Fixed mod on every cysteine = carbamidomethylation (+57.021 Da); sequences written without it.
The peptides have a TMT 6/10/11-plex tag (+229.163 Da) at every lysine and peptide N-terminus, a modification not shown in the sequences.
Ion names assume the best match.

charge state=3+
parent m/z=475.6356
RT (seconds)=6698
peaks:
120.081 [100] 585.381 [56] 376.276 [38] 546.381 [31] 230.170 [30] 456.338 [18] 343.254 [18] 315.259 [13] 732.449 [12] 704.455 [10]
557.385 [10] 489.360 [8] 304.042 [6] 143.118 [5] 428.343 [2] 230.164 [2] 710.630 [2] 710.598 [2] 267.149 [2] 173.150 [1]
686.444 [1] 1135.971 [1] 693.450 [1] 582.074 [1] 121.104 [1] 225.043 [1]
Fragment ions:
mz,ion
376.276,y1 +K
489.360,y2 +L
546.381,y3 +G
693.450,y4 +F
343.254,b1 +I
456.338,b2 +L
585.381,b3 +E
732.449,b4 +F
315.259,a1
428.343,a2
557.385,a3
704.455,a4
120.081,F immonium
230.170,intact tag
Call: ILEFFGLK (99%)
Molecular formula: C65[13C]8H115N11[15N]2O15 | Monoisotopic mass: 1423.8845 Da | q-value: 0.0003 | Protein match: Protein disulfide-isomerase (P4hb, P09103) | Protein positions: 303-310 | Organism: Mus musculus | Precursor neutral mass: 1423.885 Da

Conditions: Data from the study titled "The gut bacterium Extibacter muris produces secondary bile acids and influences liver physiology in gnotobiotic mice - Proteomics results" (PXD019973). Taxon: Mus musculus. Recorded for this sample: material: liver. Protease: trypsin. Recorded on Q Exactive HF.